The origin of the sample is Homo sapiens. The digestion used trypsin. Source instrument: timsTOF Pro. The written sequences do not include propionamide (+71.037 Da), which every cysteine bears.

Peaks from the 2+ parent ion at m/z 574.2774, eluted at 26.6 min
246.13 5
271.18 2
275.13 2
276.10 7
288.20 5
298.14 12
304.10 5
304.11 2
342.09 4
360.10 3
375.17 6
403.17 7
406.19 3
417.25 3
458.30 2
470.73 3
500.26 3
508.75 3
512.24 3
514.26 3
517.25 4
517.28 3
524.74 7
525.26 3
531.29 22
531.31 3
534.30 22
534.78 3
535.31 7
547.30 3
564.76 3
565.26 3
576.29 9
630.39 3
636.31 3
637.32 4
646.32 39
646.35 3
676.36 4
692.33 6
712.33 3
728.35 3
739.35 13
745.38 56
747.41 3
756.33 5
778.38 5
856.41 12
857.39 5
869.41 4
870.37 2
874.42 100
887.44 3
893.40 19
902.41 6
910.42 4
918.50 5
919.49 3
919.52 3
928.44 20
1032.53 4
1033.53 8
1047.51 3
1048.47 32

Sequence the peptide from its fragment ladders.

Taking the precursor at m/z 574.2774 with its charge of 2+, we get a neutral mass of 1146.540 Da.

y series (read from the C-terminus; start 19.018, water plus a proton):
y2 288.20: +269.18 = a mass that would fit L/I + R
y3 417.25: +129.05 = E
y4 531.29: +114.04 = N
y5 646.32: +115.03 = D
y6 745.38: +99.06 = V
y7 874.42: +129.04 = E
y8 1048.47: +174.05 = C(+71.04)
Last y -> MH+ (whole peptide): 99.08 = V

Together the steps give VCEVDNE<269.18>, with each open stretch written as its mass.

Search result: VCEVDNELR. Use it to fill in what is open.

Gap 269.18 -> LR (269.185)
Peptide mass: 1146.534 Da (calculated).

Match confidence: near certain
Annotation:
ion	m/z
a2	246.13
y2-NH3	271.18
internal CE-CO	276.10
y2	288.20
internal CE	304.10
a3	375.17
b3	403.17
y3	417.25
y4-NH3	514.26
y8++	524.74
y4	531.29
prec-H2O++	565.26
y5	646.32
y6-NH3	728.35
y6	745.38
y7-H2O	856.41
y7-NH3	857.39
y7	874.42
y8	1048.47